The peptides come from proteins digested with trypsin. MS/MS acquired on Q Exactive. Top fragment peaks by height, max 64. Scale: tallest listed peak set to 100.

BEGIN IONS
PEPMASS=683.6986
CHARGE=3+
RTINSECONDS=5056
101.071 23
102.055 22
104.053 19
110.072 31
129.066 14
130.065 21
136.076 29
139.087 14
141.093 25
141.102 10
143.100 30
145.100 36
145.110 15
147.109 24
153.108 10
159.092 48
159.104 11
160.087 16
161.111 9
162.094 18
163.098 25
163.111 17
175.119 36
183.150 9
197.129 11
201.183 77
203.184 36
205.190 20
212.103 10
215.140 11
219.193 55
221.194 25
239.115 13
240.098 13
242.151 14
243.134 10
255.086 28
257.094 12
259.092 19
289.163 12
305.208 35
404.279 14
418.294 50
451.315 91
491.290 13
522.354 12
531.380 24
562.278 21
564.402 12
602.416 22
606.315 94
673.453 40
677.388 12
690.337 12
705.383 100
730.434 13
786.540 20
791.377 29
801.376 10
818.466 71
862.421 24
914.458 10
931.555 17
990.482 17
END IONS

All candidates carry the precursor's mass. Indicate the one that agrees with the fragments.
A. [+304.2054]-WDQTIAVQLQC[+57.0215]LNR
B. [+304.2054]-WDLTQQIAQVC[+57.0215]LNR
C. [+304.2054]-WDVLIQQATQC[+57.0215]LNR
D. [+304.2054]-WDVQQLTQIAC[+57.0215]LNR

The answer is C. Matches (b and y ions) = 6 for A, 5 for B, 12 for C and 6 for D.

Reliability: 99%
Fragment matches: 175.119 = y1 | 289.163 = y2 | 562.278 = y4 | 690.337 = y5 | 791.377 = y6 | 862.421 = y7 | 990.482 = y8 | 491.290 = b1 | 606.315 = b2 | 705.383 = b3 | 818.466 = b4 | 931.555 = b5 | 677.388 = a3 | 101.071 = Imm-Q | 159.092 = Imm-W